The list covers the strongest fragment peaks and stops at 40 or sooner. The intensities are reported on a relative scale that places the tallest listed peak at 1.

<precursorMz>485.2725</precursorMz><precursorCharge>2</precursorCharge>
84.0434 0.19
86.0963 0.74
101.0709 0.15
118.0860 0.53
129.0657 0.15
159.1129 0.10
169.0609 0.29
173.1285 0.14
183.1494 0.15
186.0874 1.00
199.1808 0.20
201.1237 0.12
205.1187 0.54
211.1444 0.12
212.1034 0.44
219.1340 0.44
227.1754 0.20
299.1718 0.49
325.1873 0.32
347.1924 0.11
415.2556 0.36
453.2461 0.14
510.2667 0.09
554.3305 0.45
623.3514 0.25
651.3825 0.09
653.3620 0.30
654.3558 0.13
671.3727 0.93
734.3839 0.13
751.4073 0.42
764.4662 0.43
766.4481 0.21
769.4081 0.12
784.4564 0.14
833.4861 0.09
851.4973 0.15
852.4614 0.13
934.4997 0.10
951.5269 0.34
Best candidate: GQLPNLQTV (confidence 0.99)
Calculated mass: 968.5291 Da | Explained intensity: 69% | Backbone bonds with an ion: 6 of 8 | Protein match: Transcription factor Sp3 (SP3, Q02447) | Residues: 516-524 | Residues whose order the peaks leave open: G1-Q2, P4-N5
Explained peaks:
84.0434 0.19 <imm Q-17>
86.0963 0.74 <imm L/I>
101.0709 0.15 <imm Q>
118.0860 0.53 <y1>
129.0657 0.15 <?>
159.1129 0.10 <?>
169.0609 0.29 <b2-17>
173.1285 0.14 <?>
183.1494 0.15 <LP-28 internal>
186.0874 1.00 <b2>
199.1808 0.20 <?>
201.1237 0.12 <y2-18>
205.1187 0.54 <?>
211.1444 0.12 <LP internal>
212.1034 0.44 <PN internal>
219.1340 0.44 <y2>
227.1754 0.20 <?>
299.1718 0.49 <b3>
325.1873 0.32 <LPN internal>
347.1924 0.11 <y3>
415.2556 0.36 <?>
453.2461 0.14 <QLPN internal>
510.2667 0.09 <b5>
554.3305 0.45 <?>
623.3514 0.25 <b6>
651.3825 0.09 <?>
653.3620 0.30 <y6-18>
654.3558 0.13 <?>
671.3727 0.93 <y6>
734.3839 0.13 <b7-17>
751.4073 0.42 <b7>
764.4662 0.43 <?>
766.4481 0.21 <y7-18>
769.4081 0.12 <?>
784.4564 0.14 <y7>
833.4861 0.09 <?>
851.4973 0.15 <?>
852.4614 0.13 <b8>
934.4997 0.10 <?>
951.5269 0.34 <?>

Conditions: This sample is of Homo sapiens origin. The sample: run type: fraction series; strain: SK-N-MC expressing HLA-A*02:01; material: cells; health: Ewing sarcoma; treatment: untreated; extract: HLA class I peptides (bb7.2 immunoprecipitation); fraction: 9. Protease digestion: not performed. Mass spectrometer: Orbitrap Fusion.